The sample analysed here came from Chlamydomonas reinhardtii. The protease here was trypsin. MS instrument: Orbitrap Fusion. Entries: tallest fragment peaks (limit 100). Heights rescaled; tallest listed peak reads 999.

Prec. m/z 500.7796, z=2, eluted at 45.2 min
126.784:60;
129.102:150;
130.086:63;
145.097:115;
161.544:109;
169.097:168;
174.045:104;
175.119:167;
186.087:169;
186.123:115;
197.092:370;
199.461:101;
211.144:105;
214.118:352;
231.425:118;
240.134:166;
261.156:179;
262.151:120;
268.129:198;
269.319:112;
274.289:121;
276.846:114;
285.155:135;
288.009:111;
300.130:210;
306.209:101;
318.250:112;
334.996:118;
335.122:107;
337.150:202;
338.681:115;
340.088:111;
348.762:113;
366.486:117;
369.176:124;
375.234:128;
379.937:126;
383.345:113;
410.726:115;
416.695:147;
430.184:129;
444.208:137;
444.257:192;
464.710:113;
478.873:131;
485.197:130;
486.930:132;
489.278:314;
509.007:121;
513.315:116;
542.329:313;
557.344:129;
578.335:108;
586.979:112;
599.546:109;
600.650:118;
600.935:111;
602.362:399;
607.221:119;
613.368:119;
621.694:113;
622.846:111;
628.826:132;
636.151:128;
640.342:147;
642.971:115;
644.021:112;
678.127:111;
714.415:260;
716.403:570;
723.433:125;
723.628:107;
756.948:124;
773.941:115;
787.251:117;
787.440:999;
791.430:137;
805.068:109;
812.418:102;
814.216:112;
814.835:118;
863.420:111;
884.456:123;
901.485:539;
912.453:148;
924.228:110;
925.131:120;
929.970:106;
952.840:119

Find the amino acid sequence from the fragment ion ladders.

Neutral precursor mass: 999.545 Da, from m/z 500.7796 at charge 2+.

Stepping through the y ions from the C-terminus, beginning from water plus a proton (19.018):
y1 175.119: +156.101 = R
y2 262.151: +87.032 = S
y3 375.234: +113.083 = L/I
y4 489.278: +114.044 = N
y5 602.362: +113.084 = L/I
y6 716.403: +114.041 = N
y7 787.440: +71.037 = A
y8 901.485: +114.045 = N
Taking the last y ion from MH+ leaves 99.07 = V

From the N-terminus, the b series, with one proton (1.007) as its origin:
b2 214.118: +213.111 = a mass that would fit G + R, or N + V
b3 285.155: +71.037 = A

Match: VNANLNISR, calculated mass 999.546 Da. The mass differences alone cannot distinguish L from I.

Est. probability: 99%
Labelled peaks:
- y7, 787.44
- y6, 716.40
- y8, 901.49
- y5, 602.36
- b2-17, 197.09
- b2, 214.12
- y4, 489.28
- NAN internal, 300.13
- b3-17, 268.13
- y1, 175.12
- b3, 285.16
- y3, 375.23
- y8-17, 884.46
- y2, 262.15
- a2, 186.12